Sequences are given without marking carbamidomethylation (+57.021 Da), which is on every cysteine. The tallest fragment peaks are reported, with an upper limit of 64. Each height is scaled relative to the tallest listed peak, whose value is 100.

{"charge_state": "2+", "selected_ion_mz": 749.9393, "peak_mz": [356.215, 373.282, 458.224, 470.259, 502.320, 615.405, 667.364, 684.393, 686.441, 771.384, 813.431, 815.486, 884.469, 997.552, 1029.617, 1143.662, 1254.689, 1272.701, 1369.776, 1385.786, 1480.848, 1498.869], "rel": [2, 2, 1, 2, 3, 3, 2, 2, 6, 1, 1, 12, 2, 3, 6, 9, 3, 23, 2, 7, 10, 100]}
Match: ILENK(hib)EALELLK
Assignment confidence: 90%
Elemental formula: C68H119N15O22
Calculated mass: 1497.8654 Da
Bond coverage: 9 of 11
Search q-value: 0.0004
Protein: Alpha-enolase (Eno1, P17182)
Species: Mus musculus
Specificity: one end was not made by the enzyme
Peaks accounted for: 1498.869 prec, 1272.701 y10, 815.486 y7, 1143.662 y9, 1385.786 y11, 686.441 y6, 1029.617 y8, 502.320 y4, 1254.689 y10-H2O, 997.552 b8, 615.405 y5, 356.215 b3, 373.282 y3, 470.259 b4, 684.393 b5, 884.469 b7, 667.364 b5-NH3, 458.224 int. ENK(hib), 813.431 b6

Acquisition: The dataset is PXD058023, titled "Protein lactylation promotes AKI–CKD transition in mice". Organism: Mus musculus. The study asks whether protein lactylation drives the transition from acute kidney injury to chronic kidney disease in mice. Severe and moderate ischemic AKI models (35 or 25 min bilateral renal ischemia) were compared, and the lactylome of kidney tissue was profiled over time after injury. Proteolysis: trypsin. These spectra were measured on timsTOF Pro. Note that fragments of known charge are reported as if singly charged.